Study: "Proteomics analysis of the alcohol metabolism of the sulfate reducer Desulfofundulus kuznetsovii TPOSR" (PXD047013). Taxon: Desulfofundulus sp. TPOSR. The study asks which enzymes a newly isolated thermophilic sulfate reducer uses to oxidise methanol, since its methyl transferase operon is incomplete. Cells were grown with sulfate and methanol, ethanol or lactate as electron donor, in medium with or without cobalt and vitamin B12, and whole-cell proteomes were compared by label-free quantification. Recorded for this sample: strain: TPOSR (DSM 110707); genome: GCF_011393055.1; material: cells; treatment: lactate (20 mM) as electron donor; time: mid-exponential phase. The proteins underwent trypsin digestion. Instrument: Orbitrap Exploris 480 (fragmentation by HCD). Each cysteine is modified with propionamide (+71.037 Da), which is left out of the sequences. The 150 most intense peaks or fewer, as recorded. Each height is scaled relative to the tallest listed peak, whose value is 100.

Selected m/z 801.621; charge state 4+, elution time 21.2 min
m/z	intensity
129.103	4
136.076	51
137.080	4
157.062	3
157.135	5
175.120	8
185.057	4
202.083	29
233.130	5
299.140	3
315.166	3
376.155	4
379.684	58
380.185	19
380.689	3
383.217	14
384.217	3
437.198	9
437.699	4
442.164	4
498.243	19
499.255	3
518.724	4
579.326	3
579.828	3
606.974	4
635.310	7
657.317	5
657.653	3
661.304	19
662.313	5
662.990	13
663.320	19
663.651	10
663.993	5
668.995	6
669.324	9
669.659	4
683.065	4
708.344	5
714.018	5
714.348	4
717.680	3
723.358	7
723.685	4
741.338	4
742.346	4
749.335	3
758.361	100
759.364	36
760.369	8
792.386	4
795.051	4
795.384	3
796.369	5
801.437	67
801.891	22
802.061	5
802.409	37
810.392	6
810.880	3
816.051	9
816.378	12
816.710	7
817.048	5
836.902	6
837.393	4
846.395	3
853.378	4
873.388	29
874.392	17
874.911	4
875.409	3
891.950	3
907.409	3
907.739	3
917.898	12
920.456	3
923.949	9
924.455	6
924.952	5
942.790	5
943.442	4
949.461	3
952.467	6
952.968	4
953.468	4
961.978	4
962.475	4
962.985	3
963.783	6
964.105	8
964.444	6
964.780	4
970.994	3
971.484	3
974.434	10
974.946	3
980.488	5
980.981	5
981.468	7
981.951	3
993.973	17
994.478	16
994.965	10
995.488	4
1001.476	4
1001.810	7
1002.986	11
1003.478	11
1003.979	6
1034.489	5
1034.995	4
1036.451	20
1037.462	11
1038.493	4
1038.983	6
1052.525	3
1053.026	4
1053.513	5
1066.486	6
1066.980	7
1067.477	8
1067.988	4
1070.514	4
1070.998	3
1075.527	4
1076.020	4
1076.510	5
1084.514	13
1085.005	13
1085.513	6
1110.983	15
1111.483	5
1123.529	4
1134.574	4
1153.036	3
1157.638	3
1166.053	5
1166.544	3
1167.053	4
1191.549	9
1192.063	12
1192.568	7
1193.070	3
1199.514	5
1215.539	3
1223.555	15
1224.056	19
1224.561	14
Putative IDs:
  SNLGLTHHM[+15.9949]FGRDHAGVGTYYDPYDAHR | 98%
Modified residues: oxidation on M9 | Calculated monoisotopic mass: 3202.4428 Da | Bond coverage: 13 of 27 | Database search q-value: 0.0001 | From protein: sulfate adenylyltransferase (SAMN02745219_03055, A0A1M6L4S9) | Position in protein: 288-315
Fragment ions: Y immonium at 136.076; Y immonium isotope at 137.080; y1 at 175.120; b2-NH3 at 185.057; b2 at 202.083; b3 at 315.166; int(YDP) at 376.155; y6++ at 379.684; y6++ isotope at 380.185; y6++ 2nd isotope at 380.689; y3 at 383.217; y3 isotope at 384.217; y7++ at 437.198; y7++ isotope at 437.699; int(YYD) at 442.164; y4 at 498.243; y8++ at 518.724; b18+++ at 635.310; y5 at 661.304; y5 isotope at 662.313; b19+++ at 668.995; b19+++ isotope at 669.324; b19+++ 2nd isotope at 669.659; b20+++ at 723.358; y6-NH3 at 741.338; y6-NH3 isotope at 742.346; y6 at 758.361; y6 isotope at 759.364; y6 2nd isotope at 760.369; b14++ at 810.392; b22+++ at 816.051; b15-H2O++ at 836.902; b15-NH3++ at 837.393; y7 at 873.388; y7 isotope at 874.392; b17++ at 923.949; b17++ isotope at 924.455; b17++ 2nd isotope at 924.952; b18++ at 952.467; b18++ isotope at 952.968; b18++ 2nd isotope at 953.468; y25+++ at 963.783; b19-H2O++ at 993.973; b19-H2O++ isotope at 994.478; y26+++ at 1001.476; y26+++ isotope at 1001.810; b19++ at 1002.986; y8 at 1036.451; y8 isotope at 1037.462; b20-H2O++ at 1075.527; b20-H2O++ isotope at 1076.020; b20++ at 1084.514; b21++ at 1166.053; y9 at 1199.514; b22++ at 1223.555; b22++ isotope at 1224.056; b22++ 2nd isotope at 1224.561